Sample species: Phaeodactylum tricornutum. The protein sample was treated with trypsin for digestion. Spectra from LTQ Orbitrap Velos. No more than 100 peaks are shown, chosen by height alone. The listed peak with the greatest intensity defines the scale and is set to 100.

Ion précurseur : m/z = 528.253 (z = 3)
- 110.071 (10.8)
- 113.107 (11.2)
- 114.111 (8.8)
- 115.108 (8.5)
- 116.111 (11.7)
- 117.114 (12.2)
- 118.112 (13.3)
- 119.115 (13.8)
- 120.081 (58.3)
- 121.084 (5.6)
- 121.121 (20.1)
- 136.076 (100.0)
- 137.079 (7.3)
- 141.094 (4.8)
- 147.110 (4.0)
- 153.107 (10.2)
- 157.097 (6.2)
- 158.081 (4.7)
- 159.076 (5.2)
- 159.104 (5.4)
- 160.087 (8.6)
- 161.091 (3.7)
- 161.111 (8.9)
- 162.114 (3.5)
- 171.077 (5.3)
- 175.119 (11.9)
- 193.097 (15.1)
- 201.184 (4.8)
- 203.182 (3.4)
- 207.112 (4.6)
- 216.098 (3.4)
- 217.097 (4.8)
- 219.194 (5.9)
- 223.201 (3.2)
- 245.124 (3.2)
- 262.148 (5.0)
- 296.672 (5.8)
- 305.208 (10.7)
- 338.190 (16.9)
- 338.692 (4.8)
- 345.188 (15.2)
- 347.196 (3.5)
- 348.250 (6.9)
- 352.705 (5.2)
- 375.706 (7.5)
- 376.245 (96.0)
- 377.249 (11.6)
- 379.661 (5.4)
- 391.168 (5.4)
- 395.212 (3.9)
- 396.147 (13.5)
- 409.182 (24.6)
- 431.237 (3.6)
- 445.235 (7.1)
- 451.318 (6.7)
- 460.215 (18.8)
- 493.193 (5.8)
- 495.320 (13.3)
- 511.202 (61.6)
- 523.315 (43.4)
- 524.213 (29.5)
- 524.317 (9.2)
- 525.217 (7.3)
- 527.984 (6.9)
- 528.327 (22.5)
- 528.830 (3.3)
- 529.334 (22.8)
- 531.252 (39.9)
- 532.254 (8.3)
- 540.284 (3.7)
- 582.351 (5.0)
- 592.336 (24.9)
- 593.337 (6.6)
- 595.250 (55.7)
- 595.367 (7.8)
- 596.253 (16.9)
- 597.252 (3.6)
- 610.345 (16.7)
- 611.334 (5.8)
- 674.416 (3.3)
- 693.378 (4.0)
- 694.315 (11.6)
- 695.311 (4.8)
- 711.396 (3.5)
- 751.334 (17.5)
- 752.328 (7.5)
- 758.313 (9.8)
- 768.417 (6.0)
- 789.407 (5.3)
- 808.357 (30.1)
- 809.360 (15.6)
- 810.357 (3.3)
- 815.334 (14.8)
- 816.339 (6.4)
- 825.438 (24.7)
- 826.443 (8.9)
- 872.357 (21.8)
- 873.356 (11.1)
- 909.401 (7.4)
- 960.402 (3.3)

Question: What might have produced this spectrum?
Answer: [iTRAQ8plex]-AFSTGGYADM[Oxidation]SR, very high

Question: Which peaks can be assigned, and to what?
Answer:
ion	m/z
tag reporter	113.107
tag reporter	114.111
tag reporter	115.108
tag reporter	116.111
tag reporter	117.114
tag reporter	118.112
tag reporter	119.115
tag reporter	121.121
imm. Y	136.076
imm. Y isotope	137.079
internal TG	159.076
y1	175.119
internal TGG	216.098
y2-NH3	245.124
y2	262.148
y3-CH4SO	345.188
a1	348.250
b1	376.245
b1 isotope	377.249
y6++	379.661
y3-H2O	391.168
y3	409.182
y4-CH4SO	460.215
a2	495.320
b2	523.315
y4	524.213
b2 isotope	524.317
y4 isotope	525.217
y5-CH4SO	531.252
y5-CH4SO isotope	532.254
a3	582.351
b3-H2O	592.336
b3-H2O isotope	593.337
y5	595.250
y5 isotope	596.253
y5 2nd isotope	597.252
b3	610.345
b4-H2O	693.378
y6-CH4SO	694.315
b4	711.396
y7-CH4SO	751.334
y6	758.313
b5	768.417
y8-CH4SO	808.357
y8-CH4SO isotope	809.360
y8-CH4SO 2nd isotope	810.357
y7	815.334
y7 isotope	816.339
b6	825.438
b6 isotope	826.443
y8	872.357
y8 isotope	873.356
y9-CH4SO	909.401

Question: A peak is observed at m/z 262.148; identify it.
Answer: Assignment for m/z 262.148: y2, i.e. the last 2 residues (SR), charge 1+.